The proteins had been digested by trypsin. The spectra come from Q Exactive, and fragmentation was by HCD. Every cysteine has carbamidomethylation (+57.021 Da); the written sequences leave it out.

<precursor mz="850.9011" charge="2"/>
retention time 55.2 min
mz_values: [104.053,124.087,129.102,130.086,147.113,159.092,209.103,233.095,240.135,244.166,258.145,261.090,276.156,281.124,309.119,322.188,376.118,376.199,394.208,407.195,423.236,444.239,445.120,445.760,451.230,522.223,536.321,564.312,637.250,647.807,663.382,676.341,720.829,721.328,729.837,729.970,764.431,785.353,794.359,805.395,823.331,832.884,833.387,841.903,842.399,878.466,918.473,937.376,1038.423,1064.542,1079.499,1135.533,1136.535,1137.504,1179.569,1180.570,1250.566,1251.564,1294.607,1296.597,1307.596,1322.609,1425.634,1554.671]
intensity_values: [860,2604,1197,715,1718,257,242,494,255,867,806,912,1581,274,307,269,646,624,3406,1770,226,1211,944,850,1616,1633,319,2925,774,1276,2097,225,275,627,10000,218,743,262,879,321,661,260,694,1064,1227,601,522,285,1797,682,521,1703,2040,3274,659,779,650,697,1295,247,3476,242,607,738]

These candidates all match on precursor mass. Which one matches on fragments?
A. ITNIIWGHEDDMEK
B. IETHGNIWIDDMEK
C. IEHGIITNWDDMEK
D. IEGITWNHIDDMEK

C

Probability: 99%
Ion assignments: 147.11: y1 | 276.16: y2 | 407.20: y3 | 522.22: y4 | 637.25: y5 | 823.33: y6 | 937.38: y7 | 1038.42: y8 | 729.84: y12^2 | 794.36: y13^2 | 663.38: b6 | 764.43: b7 | 878.47: b8 | 1064.54: b9 | 1179.57: b10 | 1294.61: b11 | 647.81: b11^2 | 1425.63: b12 | 129.10: y1-H2O | 130.09: y1-NH3 | 258.15: y2-H2O | 720.83: y12-H2O^2 | 721.33: y12-NH3^2 | 785.35: y13-H2O^2 | 841.90: p-H2O^2 | 233.10: int ME-CO | 261.09: int ME | 376.12: int DME | 104.05: immonium M | 159.09: immonium W | 842.40: p-H2O^2 isotope | 1180.57: b10 isotope